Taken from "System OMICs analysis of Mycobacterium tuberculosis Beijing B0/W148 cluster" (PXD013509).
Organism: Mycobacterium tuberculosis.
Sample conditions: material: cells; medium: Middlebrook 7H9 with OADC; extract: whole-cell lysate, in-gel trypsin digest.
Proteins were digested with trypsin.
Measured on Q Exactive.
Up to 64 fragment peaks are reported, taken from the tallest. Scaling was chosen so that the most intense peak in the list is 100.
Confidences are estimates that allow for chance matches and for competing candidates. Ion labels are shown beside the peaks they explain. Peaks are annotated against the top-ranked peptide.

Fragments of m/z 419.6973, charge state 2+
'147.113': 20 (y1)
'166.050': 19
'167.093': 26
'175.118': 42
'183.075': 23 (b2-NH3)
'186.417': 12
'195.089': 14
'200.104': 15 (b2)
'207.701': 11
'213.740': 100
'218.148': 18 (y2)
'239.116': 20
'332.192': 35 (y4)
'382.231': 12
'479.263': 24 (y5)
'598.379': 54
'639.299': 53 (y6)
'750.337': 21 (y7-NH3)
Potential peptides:
  AQC[+57.0215]FGGAK (prob. 99%)
Calculated mass: 837.3803 Da
Bonds covered: 5 of 7
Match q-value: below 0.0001
Residues the ladder does not order: A1-Q2